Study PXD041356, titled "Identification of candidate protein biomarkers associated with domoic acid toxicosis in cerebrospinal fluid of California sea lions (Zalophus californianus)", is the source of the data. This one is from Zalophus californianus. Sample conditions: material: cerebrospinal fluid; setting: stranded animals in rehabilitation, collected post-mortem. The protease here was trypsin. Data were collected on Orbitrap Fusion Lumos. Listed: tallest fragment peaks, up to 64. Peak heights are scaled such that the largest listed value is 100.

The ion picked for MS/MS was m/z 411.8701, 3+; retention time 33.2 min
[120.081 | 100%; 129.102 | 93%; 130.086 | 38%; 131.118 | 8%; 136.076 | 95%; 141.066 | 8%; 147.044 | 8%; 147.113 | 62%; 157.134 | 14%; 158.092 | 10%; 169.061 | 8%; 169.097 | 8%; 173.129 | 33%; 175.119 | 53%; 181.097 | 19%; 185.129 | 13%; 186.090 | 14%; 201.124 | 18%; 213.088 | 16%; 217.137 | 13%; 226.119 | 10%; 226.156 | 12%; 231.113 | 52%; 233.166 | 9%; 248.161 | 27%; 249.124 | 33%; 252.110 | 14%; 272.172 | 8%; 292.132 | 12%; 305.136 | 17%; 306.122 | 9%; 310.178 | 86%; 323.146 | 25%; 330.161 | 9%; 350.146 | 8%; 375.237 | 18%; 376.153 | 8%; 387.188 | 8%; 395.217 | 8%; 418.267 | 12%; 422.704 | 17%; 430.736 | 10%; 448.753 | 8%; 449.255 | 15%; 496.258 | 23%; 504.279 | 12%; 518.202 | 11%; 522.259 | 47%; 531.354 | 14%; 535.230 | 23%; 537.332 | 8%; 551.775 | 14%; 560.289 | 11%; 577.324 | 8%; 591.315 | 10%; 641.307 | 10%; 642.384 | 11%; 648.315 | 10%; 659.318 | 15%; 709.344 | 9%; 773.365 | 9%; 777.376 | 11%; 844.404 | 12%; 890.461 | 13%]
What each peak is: 120.081 imm(F), 129.102 y1-H2O, 130.086 y1-NH3, 136.076 imm(Y), 147.113 y1, 157.134 IA-CO internal, 158.092 AN-CO internal, 185.129 IA internal, 186.090 AN internal, 213.088 PD internal, 249.124 a2, 252.110 NH internal, 310.178 y2, 323.146 ANH internal, 330.161 y5 2+, 350.146 HPD internal, 376.153 PDY internal, 387.188 y6 2+, 422.704 y7 2+, 522.259 y4, 535.230 b9-H2O 2+, 641.307 y5-H2O, 659.318 y5, 773.365 y6, 844.404 y7
Best candidate: EFIANHPDYK
Chance of being right: 99%
PTMs: none
Elemental formula: C57H80N14O17
Intensity explained: 58%
Bond coverage: 6 of 9
Organism: Zalophus californianus